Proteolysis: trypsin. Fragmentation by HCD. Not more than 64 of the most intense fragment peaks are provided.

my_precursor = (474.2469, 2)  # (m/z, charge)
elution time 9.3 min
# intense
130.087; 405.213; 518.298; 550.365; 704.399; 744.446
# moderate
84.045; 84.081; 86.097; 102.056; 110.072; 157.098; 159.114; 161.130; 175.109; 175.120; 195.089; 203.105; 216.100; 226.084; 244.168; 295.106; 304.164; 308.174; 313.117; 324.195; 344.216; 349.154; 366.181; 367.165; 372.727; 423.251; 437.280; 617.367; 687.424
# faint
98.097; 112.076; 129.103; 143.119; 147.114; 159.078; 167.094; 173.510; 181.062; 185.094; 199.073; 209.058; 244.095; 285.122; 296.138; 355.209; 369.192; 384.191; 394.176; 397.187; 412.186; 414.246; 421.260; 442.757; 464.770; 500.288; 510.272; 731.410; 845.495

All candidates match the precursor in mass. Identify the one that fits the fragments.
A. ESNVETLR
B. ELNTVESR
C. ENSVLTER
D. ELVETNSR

C; ENSVLTER. Count the b and y ions that match: 4 for A, 1 for B, 7 for C and 1 for D.

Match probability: 99%
Peaks accounted for:
518.298: y4+
405.213: y3+
704.399: y6+
175.120: y1+
226.084: b2-H2O+
313.117: b3-H2O+
617.367: y5+
84.045: immonium E-H2O
86.097: immonium L/I
216.100: a2+
102.056: a1+
304.164: y2+
244.095: b2+
500.288: y4-H2O+
412.186: b4-H2O+